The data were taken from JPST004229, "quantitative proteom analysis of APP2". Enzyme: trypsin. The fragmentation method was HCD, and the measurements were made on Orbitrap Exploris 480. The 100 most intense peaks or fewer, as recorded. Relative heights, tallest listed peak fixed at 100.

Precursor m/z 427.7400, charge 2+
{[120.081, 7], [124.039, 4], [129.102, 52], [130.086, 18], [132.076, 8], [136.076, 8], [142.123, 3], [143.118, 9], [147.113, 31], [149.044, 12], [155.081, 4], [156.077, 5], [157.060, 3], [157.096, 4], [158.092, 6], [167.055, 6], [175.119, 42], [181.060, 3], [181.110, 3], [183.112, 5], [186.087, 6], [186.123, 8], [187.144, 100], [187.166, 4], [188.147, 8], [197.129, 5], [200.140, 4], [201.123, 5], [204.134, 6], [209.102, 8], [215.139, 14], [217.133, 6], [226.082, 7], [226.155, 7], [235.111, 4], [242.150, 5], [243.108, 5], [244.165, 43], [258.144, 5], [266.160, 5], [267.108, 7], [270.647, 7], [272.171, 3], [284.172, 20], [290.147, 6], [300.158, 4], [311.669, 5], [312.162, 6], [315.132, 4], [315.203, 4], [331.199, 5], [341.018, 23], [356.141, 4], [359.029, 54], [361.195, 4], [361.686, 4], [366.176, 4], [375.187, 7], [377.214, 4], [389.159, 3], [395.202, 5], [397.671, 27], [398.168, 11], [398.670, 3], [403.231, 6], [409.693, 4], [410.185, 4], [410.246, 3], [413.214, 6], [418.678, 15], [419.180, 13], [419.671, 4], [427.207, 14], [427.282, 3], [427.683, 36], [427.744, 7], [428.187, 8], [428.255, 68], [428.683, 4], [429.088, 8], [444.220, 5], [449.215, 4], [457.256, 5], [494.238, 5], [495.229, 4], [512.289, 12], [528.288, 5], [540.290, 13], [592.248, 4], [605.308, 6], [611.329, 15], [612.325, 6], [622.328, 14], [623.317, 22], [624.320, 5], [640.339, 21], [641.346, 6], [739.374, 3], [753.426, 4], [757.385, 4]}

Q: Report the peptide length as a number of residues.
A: Residue count: 7.

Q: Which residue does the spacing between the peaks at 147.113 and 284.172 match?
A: Here the gap is 137.059, a match for histidine (H) with its residue mass of 137.059.

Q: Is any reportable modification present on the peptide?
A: None to report.

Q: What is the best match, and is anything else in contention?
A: TLQVEHK - firm, 99%

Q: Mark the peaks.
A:
  129.102 y1-H2O
  130.086 y1-NH3
  147.113 y1
  187.144 a2
  188.147 a2 M+1
  197.129 b2-H2O
  215.139 b2
  266.160 y2-H2O
  284.172 y2
  311.669 y5-H2O^2
  312.162 y5-NH3^2
  315.203 a3
  366.176 int. VEH
  377.214 y6^2
  395.202 y3-H2O
  413.214 y3
  494.238 int. QVEH
  512.289 y4
  622.328 y5-H2O
  623.317 y5-NH3
  624.320 y5-NH3 M+1
  640.339 y5
  641.346 y5 M+1
  753.426 y6